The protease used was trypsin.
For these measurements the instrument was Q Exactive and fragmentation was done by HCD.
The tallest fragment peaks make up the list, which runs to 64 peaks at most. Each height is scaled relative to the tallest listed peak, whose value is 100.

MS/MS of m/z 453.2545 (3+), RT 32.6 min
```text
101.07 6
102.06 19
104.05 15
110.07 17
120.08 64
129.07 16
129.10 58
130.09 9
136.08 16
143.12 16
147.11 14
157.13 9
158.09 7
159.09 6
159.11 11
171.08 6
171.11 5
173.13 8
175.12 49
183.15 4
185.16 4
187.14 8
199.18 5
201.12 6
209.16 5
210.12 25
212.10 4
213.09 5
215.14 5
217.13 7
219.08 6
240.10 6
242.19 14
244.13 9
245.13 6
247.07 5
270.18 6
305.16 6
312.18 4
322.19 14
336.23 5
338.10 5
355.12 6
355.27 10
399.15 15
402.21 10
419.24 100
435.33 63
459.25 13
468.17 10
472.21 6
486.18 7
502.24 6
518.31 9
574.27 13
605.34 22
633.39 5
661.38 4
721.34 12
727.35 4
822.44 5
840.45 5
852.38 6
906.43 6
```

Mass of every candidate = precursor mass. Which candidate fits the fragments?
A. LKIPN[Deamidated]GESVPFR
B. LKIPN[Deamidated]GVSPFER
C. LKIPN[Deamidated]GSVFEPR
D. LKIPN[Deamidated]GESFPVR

A, i.e. LKIPN[Deamidated]GESVPFR. Matched b and y fragment ions: 11 for A, 5 for B, 5 for C and 8 for D.

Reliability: 0.95
Peaks accounted for: y1 = 175.12 | y2 = 322.19 | y3 = 419.24 | y3^2 = 210.12 | y4 = 518.31 | y5 = 605.34 | y8 = 906.43 | y9^2 = 502.24 | b2 = 242.19 | b3 = 355.27 | b8 = 840.45 | y1-17 = 158.09 | y2-17 = 305.16 | y3-17 = 402.21 | b8-18 = 822.44 | PN[Deamidated] internal = 213.09 | PF-28 internal = 217.13 | PF internal = 245.13 | PN[Deamidated]GE internal = 399.15 | PN[Deamidated]GES internal = 486.18 | Imm-E = 102.06 | Imm-F = 120.08